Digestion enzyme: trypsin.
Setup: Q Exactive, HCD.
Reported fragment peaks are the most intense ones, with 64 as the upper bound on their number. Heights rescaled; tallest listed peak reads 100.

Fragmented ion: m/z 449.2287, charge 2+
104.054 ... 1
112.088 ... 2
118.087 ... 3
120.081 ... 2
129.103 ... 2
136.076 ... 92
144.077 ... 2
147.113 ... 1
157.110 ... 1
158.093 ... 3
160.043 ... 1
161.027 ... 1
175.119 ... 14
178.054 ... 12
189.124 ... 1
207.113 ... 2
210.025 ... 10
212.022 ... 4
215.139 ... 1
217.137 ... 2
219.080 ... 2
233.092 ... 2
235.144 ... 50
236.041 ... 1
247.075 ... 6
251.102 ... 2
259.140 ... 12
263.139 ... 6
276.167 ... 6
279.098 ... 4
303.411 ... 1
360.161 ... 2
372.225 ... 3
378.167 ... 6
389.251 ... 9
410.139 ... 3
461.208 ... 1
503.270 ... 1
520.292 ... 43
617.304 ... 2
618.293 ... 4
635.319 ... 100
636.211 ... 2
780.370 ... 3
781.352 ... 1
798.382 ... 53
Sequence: VYDMITR
ID confidence: very high
PTMs: none
Elemental formula: C39H64N10O12S
Calculated monoisotopic mass: 896.4426 Da
Matched intensity: 90%
Order not fixed by the main ion series: none
Peak assignments: M immonium = 104.05 | R-17 immonium = 112.09 | Y immonium = 136.08 | y1-18 = 157.11 | y1-17 = 158.09 | y1 = 175.12 | int(IT) = 215.14 | int(DM-28) = 219.08 | a2 = 235.14 | int(DM) = 247.08 | int(YD-28) = 251.10 | y2-17 = 259.14 | b2 = 263.14 | y2 = 276.17 | int(YD) = 279.10 | int(DMI) = 360.16 | y3-17 = 372.23 | b3 = 378.17 | y3 = 389.25 | int(YDM) = 410.14 | int(DMIT) = 461.21 | y4-17 = 503.27 | y4 = 520.29 | y5-18 = 617.30 | y5-17 = 618.29 | y5 = 635.32 | y6-18 = 780.37 | y6-17 = 781.35 | y6 = 798.38